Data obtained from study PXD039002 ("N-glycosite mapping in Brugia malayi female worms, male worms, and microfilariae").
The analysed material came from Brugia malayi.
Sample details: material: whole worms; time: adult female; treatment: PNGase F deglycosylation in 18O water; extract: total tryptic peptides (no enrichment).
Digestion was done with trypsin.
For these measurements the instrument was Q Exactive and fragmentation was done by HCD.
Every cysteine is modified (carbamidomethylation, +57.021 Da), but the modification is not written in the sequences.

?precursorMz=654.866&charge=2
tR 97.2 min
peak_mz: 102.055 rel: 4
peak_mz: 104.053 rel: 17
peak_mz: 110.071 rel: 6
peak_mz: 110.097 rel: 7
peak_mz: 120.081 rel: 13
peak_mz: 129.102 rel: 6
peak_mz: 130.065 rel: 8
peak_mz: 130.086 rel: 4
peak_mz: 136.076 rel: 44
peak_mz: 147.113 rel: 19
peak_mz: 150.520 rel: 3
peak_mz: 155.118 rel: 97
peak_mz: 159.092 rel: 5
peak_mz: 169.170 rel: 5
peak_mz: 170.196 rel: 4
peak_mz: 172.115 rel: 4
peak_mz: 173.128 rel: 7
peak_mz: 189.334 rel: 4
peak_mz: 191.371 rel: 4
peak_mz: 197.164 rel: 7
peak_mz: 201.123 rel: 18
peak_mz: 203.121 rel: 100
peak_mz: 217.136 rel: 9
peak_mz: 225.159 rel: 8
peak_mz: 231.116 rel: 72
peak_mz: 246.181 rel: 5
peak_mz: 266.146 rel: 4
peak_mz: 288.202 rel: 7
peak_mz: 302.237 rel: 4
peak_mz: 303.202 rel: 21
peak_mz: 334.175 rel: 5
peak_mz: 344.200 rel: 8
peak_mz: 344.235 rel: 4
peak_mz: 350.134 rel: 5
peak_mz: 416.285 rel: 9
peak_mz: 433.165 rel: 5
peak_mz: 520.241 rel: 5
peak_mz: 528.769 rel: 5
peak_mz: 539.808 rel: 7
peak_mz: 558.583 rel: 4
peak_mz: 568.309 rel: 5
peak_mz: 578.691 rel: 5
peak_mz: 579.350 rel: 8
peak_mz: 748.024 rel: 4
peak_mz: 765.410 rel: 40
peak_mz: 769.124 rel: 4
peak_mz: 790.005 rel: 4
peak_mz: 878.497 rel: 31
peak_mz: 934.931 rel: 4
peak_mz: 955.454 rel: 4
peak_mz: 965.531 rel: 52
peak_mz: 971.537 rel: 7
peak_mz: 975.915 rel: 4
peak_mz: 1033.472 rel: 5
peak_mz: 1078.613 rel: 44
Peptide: VMLSLGEYLGVK
Match probability: 0.99
Modified residues: none; Monoisotopic mass: 1307.7159 Da; Bonds covered: 9 of 11; Precursor neutral mass: 1307.717 Da; Residues the ladder does not order: V1-M2, G6-E7
Ion assignments: Imm-E = 102.055, Imm-M = 104.053, y1-H2O = 129.102, y1-NH3 = 130.086, Imm-Y = 136.076, y1 = 147.113, int. LS-CO = 173.128, int. LS = 201.123, a2 = 203.121, b2 = 231.116, y2 = 246.181, y3 = 303.202, int. YLG = 334.175, b3 = 344.200, int. GEY = 350.134, y4 = 416.285, y10++ = 539.808, y5 = 579.350, y7 = 765.410, y8 = 878.497, y9 = 965.531, y10 = 1078.613